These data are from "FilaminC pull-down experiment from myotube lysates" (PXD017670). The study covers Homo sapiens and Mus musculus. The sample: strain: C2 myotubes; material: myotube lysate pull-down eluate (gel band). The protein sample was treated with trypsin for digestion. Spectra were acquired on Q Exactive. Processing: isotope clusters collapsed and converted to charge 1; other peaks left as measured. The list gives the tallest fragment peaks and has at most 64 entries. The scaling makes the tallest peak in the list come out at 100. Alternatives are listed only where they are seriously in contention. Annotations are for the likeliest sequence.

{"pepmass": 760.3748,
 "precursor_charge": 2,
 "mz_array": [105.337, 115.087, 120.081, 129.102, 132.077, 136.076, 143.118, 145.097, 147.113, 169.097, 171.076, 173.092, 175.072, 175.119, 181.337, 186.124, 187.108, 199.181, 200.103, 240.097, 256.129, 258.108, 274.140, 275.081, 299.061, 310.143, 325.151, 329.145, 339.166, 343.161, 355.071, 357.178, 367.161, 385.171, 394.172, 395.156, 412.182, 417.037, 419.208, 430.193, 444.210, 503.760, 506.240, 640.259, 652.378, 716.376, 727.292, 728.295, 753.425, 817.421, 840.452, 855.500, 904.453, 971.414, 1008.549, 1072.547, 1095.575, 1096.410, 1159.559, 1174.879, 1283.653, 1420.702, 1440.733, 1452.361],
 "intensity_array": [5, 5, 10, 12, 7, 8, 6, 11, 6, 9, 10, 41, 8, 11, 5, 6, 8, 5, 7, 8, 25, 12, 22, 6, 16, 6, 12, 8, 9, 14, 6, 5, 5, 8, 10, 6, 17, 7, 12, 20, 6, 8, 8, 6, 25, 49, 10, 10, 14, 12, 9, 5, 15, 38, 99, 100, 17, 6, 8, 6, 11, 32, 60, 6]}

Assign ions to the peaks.
a2 (145.097), b2 (173.092), y1 (175.119), b3-H2O (256.129), b3 (274.140), b4-H2O (343.161), int(PAST) (357.178), y3 (419.208), b5-H2O (430.193), y4 (506.240), y6-CH4SO (652.378), y6 (716.376), y7-CH4SO (753.425), y7 (817.421), y8-CH4SO (840.452), y8 (904.453), y10-CH4SO (1008.549), y10 (1072.547), y11-CH4SO (1095.575), y13-CH4SO (1283.653)

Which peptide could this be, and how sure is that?
TATSSPASTPLSPM(ox)R [confident, 99%]

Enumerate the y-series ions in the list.
y1, y3, y4, y6, y7, y8 and y10.

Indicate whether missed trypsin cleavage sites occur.
No site was missed.

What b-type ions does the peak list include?
b2 and b3.

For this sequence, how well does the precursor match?
Calculation gives m/z 760.3747, hence an error of +0.2 ppm.